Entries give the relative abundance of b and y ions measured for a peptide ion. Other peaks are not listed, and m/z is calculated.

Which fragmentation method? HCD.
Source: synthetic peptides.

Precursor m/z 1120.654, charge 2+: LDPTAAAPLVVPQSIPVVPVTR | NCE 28
#1 175.119 | 42 <y_1>
#2 472.288 | 398 <y_4>
#3 498.256 | 68 <b_5>
#4 569.293 | 298 <b_6>
#5 640.330 | 932 <b_7>
#6 767.477 | 458 <y_7>
#7 800.993 | 146 <y_15 2+>
#8 850.467 | 73 <b_9>
#9 949.535 | 178 <b_10>
#10 1048.604 | 273 <b_11>
#11 1192.705 | 1000 <y_11>
#12 1291.773 | 300 <y_12>
#13 1390.842 | 86 <y_13>
#14 1600.979 | 782 <y_15>
#15 1672.016 | 124 <y_16>
#16 1743.053 | 67 <y_17>

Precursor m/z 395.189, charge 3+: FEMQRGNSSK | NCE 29
#1 147.113 | 409 <y_1>
#2 234.145 | 140 <y_2>
#3 277.118 | 162 <b_2>
#4 321.177 | 67 <y_3>
#5 324.675 | 20 <y_6 2+>
#6 388.704 | 122 <y_7 2+>
#7 454.224 | 1000 <y_8 2+>
#8 492.241 | 67 <y_5>
#9 518.746 | 764 <y_9 2+>
#10 648.342 | 49 <y_6>
#11 776.401 | 76 <y_7>
#12 863.383 | 14 <b_7>

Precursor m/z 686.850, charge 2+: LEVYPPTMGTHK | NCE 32
#1 147.113 | 18 <y_1>
#2 243.134 | 1000 <b_2>
#3 284.172 | 45 <y_2>
#4 342.202 | 407 <b_3>
#5 385.219 | 12 <y_3>
#6 386.195 | 36 <y_7 2+>
#7 434.721 | 316 <y_8 2+>
#8 442.241 | 46 <y_4>
#9 505.266 | 17 <b_4>
#10 516.253 | 21 <y_9 2+>
#11 573.281 | 38 <y_5>
#12 602.318 | 7 <b_5>
#13 674.329 | 47 <y_6>
#14 771.382 | 198 <y_7>
#15 868.435 | 937 <y_8>
#16 1031.498 | 157 <y_9>
#17 1130.566 | 66 <y_10>
#18 1259.609 | 6 <y_11>

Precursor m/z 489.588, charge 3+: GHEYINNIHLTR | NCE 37
#1 175.119 | 247 <y_1>
#2 195.088 | 885 <b_2>
#3 263.658 | 292 <y_4 2+>
#4 276.167 | 208 <y_2>
#5 320.200 | 23 <y_5 2+>
#6 324.130 | 436 <b_3>
#7 389.251 | 568 <y_3>
#8 434.243 | 44 <y_7 2+>
#9 487.194 | 243 <b_4>
#10 490.785 | 23 <y_8 2+>
#11 526.310 | 1000 <y_4>
#12 600.278 | 135 <b_5>
#13 639.394 | 197 <y_5>
#14 714.321 | 139 <b_6>
#15 753.437 | 156 <y_6>
#16 828.363 | 85 <b_7>
#17 867.480 | 438 <y_7>
#18 980.564 | 152 <y_8>

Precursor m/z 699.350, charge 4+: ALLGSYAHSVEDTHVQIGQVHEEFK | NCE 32
#1 147.113 | 106 <y_1>
#2 185.128 | 1000 <b_2>
#3 294.181 | 327 <y_2>
#4 298.213 | 59 <b_3>
#5 345.166 | 38 <y_5 2+>
#6 355.234 | 18 <b_4>
#7 423.224 | 110 <y_3>
#8 484.253 | 40 <y_12 3+>
#9 517.935 | 97 <y_13 3+>
#10 543.783 | 25 <y_9 2+>
#11 552.266 | 221 <y_4>
#12 556.278 | 15 <y_14 3+>
#13 599.292 | 92 <y_15 3+>
#14 607.812 | 40 <y_10 2+>
#15 657.346 | 125 <y_11 2+>
#16 689.325 | 402 <y_5>
#17 707.012 | 227 <y_18 3+>
#18 725.875 | 106 <y_12 2+>
#19 730.691 | 131 <y_19 3+>
#20 741.355 | 22 <b_14 2+>
#21 776.399 | 467 <y_13 2+>
#22 785.045 | 90 <y_20 3+>
#23 788.394 | 159 <y_6>
#24 814.056 | 93 <y_21 3+>
#25 833.063 | 581 <y_22 3+>
#26 833.913 | 51 <y_14 2+>
#27 834.407 | 47 <b_23 3+>
#28 870.758 | 735 <y_23 3+>
#29 898.434 | 136 <y_15 2+>
#30 908.452 | 39 <y_24 3+>
#31 916.452 | 77 <y_7>
#32 939.971 | 18 <b_18 2+>
#33 947.968 | 119 <y_16 2+>
#34 973.474 | 655 <y_8>
#35 991.484 | 368 <y_17 2+>
#36 1053.534 | 16 <b_20 2+>
#37 1060.014 | 300 <y_18 2+>
#38 1086.558 | 425 <y_9>
#39 1095.532 | 111 <y_19 2+>
#40 1177.064 | 16 <y_20 2+>
#41 1214.616 | 322 <y_10>
#42 1243.595 | 24 <b_12>
#43 1249.091 | 19 <y_22 2+>
#44 1313.685 | 216 <y_11>
#45 1450.744 | 18 <y_12>
#46 1551.791 | 22 <y_13>

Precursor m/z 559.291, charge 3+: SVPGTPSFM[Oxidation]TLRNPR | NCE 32
#1 175.119 | 37 <y_1>
#2 187.108 | 135 <b_2>
#3 272.172 | 41 <y_2>
#4 452.245 | 11 <y_7 2+>
#5 525.779 | 39 <y_8 2+>
#6 569.295 | 102 <y_9 2+>
#7 617.822 | 1000 <y_10 2+>
#8 668.346 | 231 <y_11 2+>
#9 696.856 | 652 <y_12 2+>
#10 745.383 | 821 <y_13 2+>

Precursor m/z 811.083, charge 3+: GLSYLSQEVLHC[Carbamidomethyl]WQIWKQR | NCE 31
#1 171.113 | 324 <b_2>
#2 175.119 | 130 <y_1>
#3 258.145 | 310 <b_3>
#4 303.178 | 99 <y_2>
#5 421.208 | 86 <b_4>
#6 431.272 | 121 <y_3>
#7 534.292 | 43 <b_5>
#8 602.806 | 52 <y_8 2+>
#9 617.352 | 231 <y_4>
#10 671.335 | 299 <y_9 2+>
#11 694.337 | 47 <b_12 2+>
#12 727.877 | 133 <y_10 2+>
#13 730.436 | 132 <y_5>
#14 777.412 | 150 <y_11 2+>
#15 841.933 | 167 <y_12 2+>
#16 858.494 | 113 <y_6>
#17 905.962 | 163 <y_13 2+>
#18 949.478 | 1000 <y_14 2+>
#19 977.494 | 15 <b_9>
#20 1006.020 | 482 <y_15 2+>
#21 1044.574 | 131 <y_7>
#22 1087.552 | 156 <y_16 2+>
#23 1131.068 | 291 <y_17 2+>
#24 1204.604 | 178 <y_8>
#25 1227.637 | 13 <b_11>
#26 1341.663 | 161 <y_9>
#27 1454.747 | 75 <y_10>

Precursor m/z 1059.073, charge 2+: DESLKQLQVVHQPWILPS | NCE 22
#1 203.103 | 49 <y_2>
#2 316.187 | 52 <y_3>
#3 332.109 | 9 <b_3>
#4 445.193 | 17 <b_4>
#5 701.346 | 20 <b_6>
#6 703.375 | 27 <b_12 2+>
#7 712.403 | 52 <y_6>
#8 814.430 | 28 <b_7>
#9 836.980 | 19 <y_14 2+>
#10 840.461 | 22 <y_7>
#11 844.941 | 85 <b_14 2+>
#12 901.483 | 342 <b_15 2+>
#13 937.038 | 20 <y_16 2+>
#14 942.489 | 24 <b_8>
#15 958.025 | 1000 <b_16 2+>
#16 977.520 | 48 <y_8>
#17 1001.560 | 24 <y_17 2+>
#18 1006.552 | 43 <b_17 2+>
#19 1041.557 | 47 <b_9>
#20 1076.589 | 26 <y_9>
#21 1140.626 | 25 <b_10>
#22 1175.657 | 15 <y_10>
#23 1277.685 | 21 <b_11>
#24 1405.743 | 26 <b_12>

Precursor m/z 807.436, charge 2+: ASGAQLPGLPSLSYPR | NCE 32
#1 159.076 | 6 <b_2>
#2 175.119 | 4 <y_1>
#3 216.098 | 28 <b_3>
#4 272.172 | 28 <y_2>
#5 287.135 | 48 <b_4>
#6 415.194 | 66 <b_5>
#7 435.235 | 12 <y_3>
#8 466.764 | 2 <y_8 2+>
#9 522.267 | 13 <y_4>
#10 528.278 | 51 <b_6>
#11 543.801 | 27 <y_10 2+>
#12 600.343 | 8 <y_11 2+>
#13 625.330 | 4 <b_7>
#14 635.351 | 6 <y_5>
#15 682.352 | 14 <b_8>
#16 722.383 | 5 <y_6>
#17 795.436 | 14 <b_9>
#18 819.436 | 212 <y_7>
#19 932.520 | 15 <y_8>
#20 989.541 | 48 <y_9>
#21 1086.594 | 1000 <y_10>
#22 1199.678 | 103 <y_11>
#23 1327.737 | 22 <y_12>
#24 1455.795 | 2 <y_14>